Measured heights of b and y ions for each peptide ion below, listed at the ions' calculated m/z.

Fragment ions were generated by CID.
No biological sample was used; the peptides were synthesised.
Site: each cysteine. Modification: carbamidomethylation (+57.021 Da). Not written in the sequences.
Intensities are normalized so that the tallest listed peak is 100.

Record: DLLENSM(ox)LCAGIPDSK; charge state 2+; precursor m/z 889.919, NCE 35
342.202  1% b3
349.172  2% y3
446.225  100% y4
471.245  1% b4
554.262  1% y10^2+
559.309  4% y5
585.288  1% b5
597.778  1% y11^2+
616.330  11% y6
672.320  1% b6
687.367  7% y7
719.321  5% y13^2+
775.863  7% y14^2+
819.355  2% b7
832.405  2% y15^2+
847.398  9% y8
932.439  3% b8
960.482  5% y9
1092.470  4% b9
1107.517  3% y10
1163.507  6% b10
1194.549  4% y11
1220.529  5% b11
1308.592  6% y12
1333.613  87% b12
1430.665  1% b13
1437.635  2% y13
1545.692  2% b14
1550.719  1% y14
1632.724  1% b15
1663.803  1% y15

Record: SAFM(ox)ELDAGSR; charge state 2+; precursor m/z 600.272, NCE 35
175.119  3% y1
253.122  1% y5^2+
262.151  4% y2
306.145  4% b3
319.172  10% y3
374.185  1% y7^2+
390.210  19% y4
447.703  7% y8^2+
453.180  9% b4
505.237  26% y5
521.237  100% y9^2+
556.756  24% y10^2+
582.223  59% b5
618.321  20% y6
695.307  12% b6
747.363  26% y7
810.334  10% b7
881.371  6% b8
894.399  23% y8
938.392  3% b9
1025.424  12% b10
1041.467  5% y9
1112.504  1% y10

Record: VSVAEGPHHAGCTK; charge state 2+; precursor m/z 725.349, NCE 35
248.160  5% y2
286.176  3% b3
357.213  4% b4
389.198  1% b8^2+
405.687  5% y7^2+
408.191  4% y3
454.214  2% y8^2+
465.213  21% y4
482.725  18% y9^2+
486.256  5% b5
493.246  1% b10^2+
521.757  2% b11^2+
536.250  31% y5
543.277  4% b6
547.246  13% y10^2+
582.764  51% y11^2+
601.772  5% b12^2+
632.299  40% y12^2+
640.330  1% b7
652.296  6% b13^2+
673.309  39% y6
675.815  37% y13^2+
777.389  21% b8
810.368  10% y7
907.420  46% y8
914.448  25% b9
964.442  100% y9
985.485  22% b10
1042.506  8% b11
1093.484  21% y10
1164.521  16% y11
1202.537  7% b12
1263.590  2% y12
1303.585  2% b13
1350.622  1% y13

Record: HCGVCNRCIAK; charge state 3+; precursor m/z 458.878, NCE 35
147.113  7% y1
166.121  1% y3^2+
178.063  1% b3^2+
218.150  6% y2
246.136  2% y4^2+
298.097  16% b2
307.612  1% b5^2+
324.187  1% y5^2+
331.234  2% y3
355.118  8% b3
364.634  1% b6^2+
381.208  4% y6^2+
442.684  8% b7^2+
454.187  1% b4
491.265  2% y4
510.758  2% y8^2+
522.700  12% b8^2+
539.268  64% y9^2+
579.242  40% b9^2+
614.217  2% b5
614.760  66% b10^2+
619.284  100% y10^2+
647.366  1% y5
728.260  1% b6
761.409  1% y6
884.361  1% b7
921.439  1% y7
1020.508  2% y8
1044.392  1% b8

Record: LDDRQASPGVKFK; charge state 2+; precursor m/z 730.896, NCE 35
229.118  1% b2
294.181  4% y2
338.213  1% y6^2+
344.145  1% b3
417.248  1% y8^2+
422.276  3% y3
442.217  1% b8^2+
470.728  1% b9^2+
481.277  1% y9^2+
500.246  2% b4
520.262  1% b10^2+
521.345  1% y4
559.327  19% y10^2+
578.366  1% y5
584.309  2% b11^2+
616.841  100% y11^2+
628.305  1% b5
657.844  18% b12^2+
674.354  2% y12^2+
675.419  9% y6
699.342  5% b6
762.451  2% y7
786.374  10% b7
833.488  1% y8
883.427  1% b8
940.448  4% b9
961.547  1% y9
1039.517  19% b10
1117.648  1% y10
1167.612  9% b11
1314.680  1% b12
1347.702  1% y12

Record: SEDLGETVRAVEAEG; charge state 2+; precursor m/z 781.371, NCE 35
276.119  3% y3
332.109  3% b3
366.188  1% y7^2+
405.162  8% y4
445.193  2% b4
466.246  1% y9^2+
494.241  3% b9^2+
502.214  1% b5
504.230  2% y5
529.759  1% b10^2+
530.767  2% y10^2+
559.278  1% y11^2+
575.267  3% y6
579.293  4% b11^2+
615.820  2% y12^2+
631.257  5% b6
643.815  12% b12^2+
673.333  2% y13^2+
679.333  24% b13^2+
731.368  16% y7
732.305  7% b7
743.855  100% b14^2+
830.437  5% y8
831.373  4% b8
931.484  9% y9
987.474  9% b9
1058.511  5% b10
1060.527  4% y10
1117.548  7% y11
1157.580  45% b11
1230.632  1% y12
1286.622  18% b12
1345.659  1% y13
1357.659  11% b13
1474.702  1% y14

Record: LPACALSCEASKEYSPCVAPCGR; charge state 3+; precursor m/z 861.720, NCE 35
245.116  1% y4^2+
282.181  2% b3
330.168  4% y6^2+
392.171  5% y3
410.184  6% y7^2+
442.212  7% b4
458.710  34% y8^2+
489.224  41% y4
502.226  25% y9^2+
513.249  14% b5
560.261  38% y5
626.333  29% b6
644.805  13% b12^2+
648.279  6% y11^2+
659.329  26% y6
709.326  26% b13^2+
712.326  26% y12^2+
713.365  14% b7
755.842  20% y13^2+
791.361  28% y14^2+
819.360  35% y7
855.882  1% y15^2+
873.396  10% b8
916.413  100% y8
935.898  20% y16^2+
962.916  8% b17^2+
979.414  28% y17^2+
1002.438  20% b9
1003.445  55% y9
1012.450  11% b18^2+
1035.956  45% y18^2+
1047.968  27% b19^2+
1071.474  27% y19^2+
1073.475  7% b10
1096.495  5% b20^2+
1151.490  31% y20^2+
1160.507  19% b11
1166.508  22% y10
1176.510  7% b21^2+
1187.008  38% y21^2+
1235.535  16% y22^2+
1288.602  5% b12
1295.551  13% y11
1417.645  5% b13
1423.646  1% y12
1510.678  2% y13
1580.708  8% b14
1581.715  8% y14
1667.740  21% b15

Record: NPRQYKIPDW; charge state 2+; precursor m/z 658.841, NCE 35
205.097  4% y1
212.103  1% b2
320.124  10% y2
330.167  1% b5^2+
368.204  1% b3
394.214  1% b6^2+
411.213  1% y6^2+
417.177  60% y3
450.756  11% b7^2+
475.243  1% y7^2+
496.263  2% b4
499.283  4% b8^2+
530.261  10% y4
553.293  3% y8^2+
556.796  38% b9^2+
601.819  3% y9^2+
658.356  1% y5
659.326  1% b5
787.421  20% b6
821.419  1% y6
900.505  100% b7
949.478  1% y7
997.558  1% b8
1105.579  1% y8
1112.585  5% b9
1202.632  1% y9

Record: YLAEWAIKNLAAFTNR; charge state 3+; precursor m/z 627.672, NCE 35
175.119  1% y1
269.143  2% y4^2+
277.155  4% b2
289.162  4% y2
304.661  4% y5^2+
340.180  14% y6^2+
348.192  2% b3
390.210  22% y3
477.234  5% b4
488.269  6% b8^2+
517.791  7% y9^2+
537.278  70% y4
545.290  25% b9^2+
574.333  10% y10^2+
601.832  34% b10^2+
608.315  100% y5
637.351  33% b11^2+
663.314  9% b5
672.869  77% b12^2+
679.352  26% y6
702.891  12% y12^2+
734.351  14% b6
746.403  28% b13^2+
767.412  6% y13^2+
792.436  5% y7
796.927  11% b14^2+
802.931  41% y14^2+
847.435  22% b7
853.949  5% b15^2+
859.473  7% y15^2+
906.479  5% y8
975.530  4% b8
1034.574  1% y9
1089.573  10% b9
1147.658  1% y10
1202.657  1% b10
1344.731  1% b12
1491.799  1% b13

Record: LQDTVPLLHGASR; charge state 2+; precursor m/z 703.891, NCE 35
242.150  3% b2
262.151  1% y2
333.188  1% y3
357.177  6% b3
377.222  1% y7^2+
390.210  5% y4
425.748  6% y8^2+
458.225  4% b4
475.283  1% y9^2+
509.290  2% b9^2+
525.806  3% y10^2+
527.268  9% y5
557.293  18% b5
573.319  1% b11^2+
583.320  7% y11^2+
640.353  5% y6
647.349  5% y12^2+
654.346  2% b6
753.437  2% y7
767.430  1% b7
850.489  100% y8
880.514  2% b8
949.558  6% y9
1017.573  5% b9
1050.605  4% y10
1074.594  1% b10
1145.631  1% b11
1165.632  10% y11
1232.663  1% b12
1293.691  1% y12